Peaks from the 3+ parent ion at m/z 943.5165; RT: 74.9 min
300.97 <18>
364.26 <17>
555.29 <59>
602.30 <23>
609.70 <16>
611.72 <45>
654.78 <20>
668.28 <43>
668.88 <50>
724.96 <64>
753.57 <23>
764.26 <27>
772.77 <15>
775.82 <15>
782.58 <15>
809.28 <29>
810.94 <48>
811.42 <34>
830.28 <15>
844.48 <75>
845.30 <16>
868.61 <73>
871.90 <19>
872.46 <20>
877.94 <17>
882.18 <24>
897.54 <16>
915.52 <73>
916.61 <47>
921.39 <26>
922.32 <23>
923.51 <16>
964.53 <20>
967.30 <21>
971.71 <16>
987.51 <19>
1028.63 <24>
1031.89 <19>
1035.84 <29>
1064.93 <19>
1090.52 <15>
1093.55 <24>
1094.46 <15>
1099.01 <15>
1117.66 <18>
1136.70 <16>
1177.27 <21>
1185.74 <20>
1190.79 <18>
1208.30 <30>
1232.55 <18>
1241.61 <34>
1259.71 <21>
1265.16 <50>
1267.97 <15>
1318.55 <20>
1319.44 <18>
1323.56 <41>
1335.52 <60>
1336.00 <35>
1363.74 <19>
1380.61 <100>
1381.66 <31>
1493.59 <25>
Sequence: [+229.1629]-APK[+229.1629]PGAELLLGDDESINATMTAR 99%
Mods: a TMT 6/10/11-plex tag on the N-terminus and a TMT 6/10/11-plex tag on K3
Elemental formula: C116[13C]8H208N30[15N]2O40S
Precursor error: +4.3 ppm
Matched intensity: 46%
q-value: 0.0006
Organism: Escherichia coli
Fragment matches:
ion	m/z
y7	764.26
y9 +SI	964.53
y10 +E	1093.55
y11 +D	1208.30
y12 +D	1323.56
y13 +G	1380.61
y14 +L	1493.59
y22²⁺	1265.16
b1 +[+229.1629]-A	300.97
b7²⁺	555.29
b8²⁺ +L	611.72
b9 +L	1336.00
b9²⁺	668.88
b10²⁺ +L	724.96
b11²⁺ +G	753.57
b12²⁺ +D	810.94
b13²⁺ +D	868.61
b17²⁺	1090.52
b20²⁺ +ATM	1241.61
y20-H2O²⁺	1028.63
y10 isotope	1094.46
y13 isotope	1381.66

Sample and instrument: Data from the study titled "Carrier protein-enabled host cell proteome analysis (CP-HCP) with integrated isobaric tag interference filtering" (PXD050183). In terms of species, the sample is from Escherichia coli. Conditions of this sample: strain: DH5-alpha; material: cell lysate digest; medium: LB broth. The peptides come from proteins digested with trypsin. Spectra from Orbitrap Fusion, fragmentation method CID. Fragment tolerance: 0.5 m/z.